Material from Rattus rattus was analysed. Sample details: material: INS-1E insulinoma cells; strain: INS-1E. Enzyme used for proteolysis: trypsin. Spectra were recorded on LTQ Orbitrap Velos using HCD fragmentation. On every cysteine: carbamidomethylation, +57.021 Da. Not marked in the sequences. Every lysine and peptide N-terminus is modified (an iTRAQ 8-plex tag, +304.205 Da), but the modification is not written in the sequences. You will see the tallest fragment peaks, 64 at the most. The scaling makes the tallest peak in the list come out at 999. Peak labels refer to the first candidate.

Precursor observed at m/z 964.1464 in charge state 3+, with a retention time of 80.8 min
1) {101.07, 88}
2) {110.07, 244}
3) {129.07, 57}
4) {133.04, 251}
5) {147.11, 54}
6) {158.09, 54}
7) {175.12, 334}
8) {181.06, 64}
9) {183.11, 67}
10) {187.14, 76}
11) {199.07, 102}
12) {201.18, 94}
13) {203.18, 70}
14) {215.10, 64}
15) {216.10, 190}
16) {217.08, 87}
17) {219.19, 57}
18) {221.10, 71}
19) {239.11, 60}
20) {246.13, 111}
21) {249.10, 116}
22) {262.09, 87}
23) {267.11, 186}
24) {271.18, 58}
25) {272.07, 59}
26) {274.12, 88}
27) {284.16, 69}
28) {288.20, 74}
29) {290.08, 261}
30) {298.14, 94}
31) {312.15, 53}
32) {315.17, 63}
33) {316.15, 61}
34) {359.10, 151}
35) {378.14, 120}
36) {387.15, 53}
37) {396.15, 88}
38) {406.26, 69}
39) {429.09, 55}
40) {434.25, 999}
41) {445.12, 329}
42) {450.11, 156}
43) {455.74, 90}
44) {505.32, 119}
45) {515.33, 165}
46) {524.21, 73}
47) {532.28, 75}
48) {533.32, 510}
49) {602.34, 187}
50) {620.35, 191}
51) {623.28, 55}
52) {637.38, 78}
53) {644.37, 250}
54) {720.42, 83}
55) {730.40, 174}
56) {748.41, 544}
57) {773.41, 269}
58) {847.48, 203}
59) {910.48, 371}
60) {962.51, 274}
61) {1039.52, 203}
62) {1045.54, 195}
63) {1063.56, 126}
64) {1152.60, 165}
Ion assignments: [(175.12, "y1"), (288.20, "y2"), (515.33, "y4"), (644.37, "y5"), (773.41, "y6"), (910.48, "y7"), (455.74, "y7++"), (1039.52, "y8"), (1152.60, "y9"), (434.25, "b1"), (533.32, "b2"), (620.35, "b3"), (748.41, "b4"), (847.48, "b5"), (962.51, "b6"), (1063.56, "b7"), (158.09, "y1-NH3"), (271.18, "y2-NH3"), (602.34, "b3-H2O"), (730.40, "b4-H2O"), (1045.54, "b7-H2O"), (406.26, "a1"), (505.32, "a2"), (720.42, "a4"), (199.07, "int(DT-H2O)"), (215.10, "int(VD)"), (216.10, "int(SQ)"), (217.08, "int(DT)"), (239.11, "int(EH-CO)"), (246.13, "int(IC-CO)"), (249.10, "int(EH-H2O)"), (262.09, "int(CE-CO)"), (267.11, "int(EH)"), (272.07, "int(CE-H2O)"), (274.12, "int(IC)"), (290.08, "int(CE)"), (298.14, "int(VDT-H2O)"), (315.17, "int(VSQ)"), (316.15, "int(VDT)"), (378.14, "int(EHE-H2O)"), (387.15, "int(EEQ)"), (396.15, "int(EHE)"), (450.11, "int(CEC)"), (524.21, "int(HEEQ)"), (101.07, "Imm-Q"), (110.07, "Imm-H"), (133.04, "Imm-C(cam)")]
Possible peptides:
1) EVSQVDTICECLLEHEEQVLR (0.99)
Chemical formula: C114[13C]7H200N33[15N]O43S2
Theoretical neutral mass: 2889.4155 Da
Precursor error: +0.6 ppm
Explained intensity: 85%
Backbone bonds with an ion: 15 of 20
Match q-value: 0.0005
Order taken from the database: I8-L12, Q18-V19